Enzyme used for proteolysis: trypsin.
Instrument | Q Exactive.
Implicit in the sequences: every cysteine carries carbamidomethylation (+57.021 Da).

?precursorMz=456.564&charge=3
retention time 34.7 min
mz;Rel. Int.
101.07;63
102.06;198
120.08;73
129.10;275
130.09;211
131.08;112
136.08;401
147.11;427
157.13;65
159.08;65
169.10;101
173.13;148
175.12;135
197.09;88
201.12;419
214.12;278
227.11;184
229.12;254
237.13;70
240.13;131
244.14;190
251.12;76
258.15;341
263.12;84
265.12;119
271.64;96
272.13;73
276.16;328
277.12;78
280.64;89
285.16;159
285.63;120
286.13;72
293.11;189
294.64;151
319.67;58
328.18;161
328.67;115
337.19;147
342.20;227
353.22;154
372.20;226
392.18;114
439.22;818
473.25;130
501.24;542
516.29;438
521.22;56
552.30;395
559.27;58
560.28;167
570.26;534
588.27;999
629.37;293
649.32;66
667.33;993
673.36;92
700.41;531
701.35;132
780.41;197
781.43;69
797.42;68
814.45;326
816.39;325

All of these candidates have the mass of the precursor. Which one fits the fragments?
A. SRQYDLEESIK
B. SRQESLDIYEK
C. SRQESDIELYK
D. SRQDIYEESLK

SRQESLDIYEK, option B. Matches among the b and y ions: 3 for A, 13 for B, 10 for C and 3 for D.

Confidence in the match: high
Fragment ions: 147.11 (y1 +K); 276.16 (y2 +E); 439.22 (y3 +Y); 552.30 (y4 +I); 667.33 (y5 +D); 780.41 (y6 +L); 244.14 (b2 +SR); 372.20 (b3 +Q); 501.24 (b4 +E); 251.12 (b4++); 588.27 (b5 +S); 294.64 (b5++); 816.39 (b7 +LD); 129.10 (y1-H2O); 130.09 (y1-NH3); 258.15 (y2-H2O); 649.32 (y5-H2O); 227.11 (b2-NH3); 570.26 (b5-H2O); 285.63 (b5-H2O++); 473.25 (a4); 560.28 (a5); 173.13 (int(SL-CO)); 201.12 (int(SL)); 229.12 (int(LD)); 265.12 (int(YE-CO)); 293.11 (int(YE)); 342.20 (int(LDI)); 392.18 (int(DIY)); 521.22 (int(DIYE)); 101.07 (imm Q); 102.06 (imm E); 136.08 (imm Y)
Probably mixed in: VNALNNIR, 2+, precursor 457.26. Ions: 175.12 (y1); 214.12 (b2); 285.16 (b3); 516.29 (y4); 629.37 (y5); 700.41 (y6); 814.45 (y7)